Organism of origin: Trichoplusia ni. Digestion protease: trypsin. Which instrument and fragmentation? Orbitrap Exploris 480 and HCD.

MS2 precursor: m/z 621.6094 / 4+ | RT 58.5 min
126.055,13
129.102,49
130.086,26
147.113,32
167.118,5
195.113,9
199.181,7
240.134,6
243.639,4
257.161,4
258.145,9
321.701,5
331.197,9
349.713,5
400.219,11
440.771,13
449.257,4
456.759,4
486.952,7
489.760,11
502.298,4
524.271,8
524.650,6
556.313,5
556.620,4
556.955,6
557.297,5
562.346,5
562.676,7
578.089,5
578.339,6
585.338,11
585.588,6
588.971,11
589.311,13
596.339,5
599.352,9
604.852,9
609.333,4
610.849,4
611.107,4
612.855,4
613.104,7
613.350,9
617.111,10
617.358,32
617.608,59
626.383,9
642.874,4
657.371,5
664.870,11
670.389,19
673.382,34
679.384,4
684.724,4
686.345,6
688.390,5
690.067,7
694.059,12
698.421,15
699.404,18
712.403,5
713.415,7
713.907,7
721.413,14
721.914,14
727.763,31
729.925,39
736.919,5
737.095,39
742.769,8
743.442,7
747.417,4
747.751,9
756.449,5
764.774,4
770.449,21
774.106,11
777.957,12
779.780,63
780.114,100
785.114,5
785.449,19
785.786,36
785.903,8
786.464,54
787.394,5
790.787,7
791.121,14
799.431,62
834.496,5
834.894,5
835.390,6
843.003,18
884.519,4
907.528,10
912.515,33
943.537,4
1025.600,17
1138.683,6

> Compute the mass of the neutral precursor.
2482.408 Da. Working: subtract the proton mass 1.00728 from the m/z, then multiply by 4.

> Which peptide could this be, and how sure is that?
ILRDTAELLIHHARRQTAIQK
Est. probability: 0.90

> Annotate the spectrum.
129.102 -> y1-H2O, 130.086 -> y1-NH3, 147.113 -> y1, 199.181 -> a2, 257.161 -> y2-H2O, 258.145 -> y2-NH3, 400.219 -> b7++, 449.257 -> y11+++, 456.759 -> b8++, 486.952 -> y12+++, 524.650 -> y13+++, 562.346 -> y14+++, 562.676 -> y14+++ iso1, 596.339 -> y10-NH3++, 599.352 -> b5, 604.852 -> y10++, 617.111 -> p-H2O++++, 617.358 -> p-NH3++++, 617.608 -> p-NH3++++ iso1, 664.870 -> y11-NH3++, 670.389 -> b6, 673.382 -> y11++, 699.404 -> b18+++, 721.413 -> y12-NH3++, 721.914 -> y12-NH3++ iso1, 729.925 -> y12++, 737.095 -> b19+++, 777.957 -> y13-NH3++, 779.780 -> b20+++, 780.114 -> b20+++ iso1, 786.464 -> y13++, 790.787 -> y20+++, 791.121 -> y20+++ iso1, 799.431 -> b7, 834.496 -> y14-NH3++, 843.003 -> y14++, 884.519 -> a8, 907.528 -> y15++, 912.515 -> b8, 1025.600 -> b9, 1138.683 -> b10

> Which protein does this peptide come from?
Paired amphipathic helix protein Sin3b (LOC113504319, A0A7E5WQC9), residues 908 to 928 (not unique: other genes encoding it, 1).

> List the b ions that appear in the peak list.
b5, b6, b7, b8, b9, b10, b18, b19 and b20.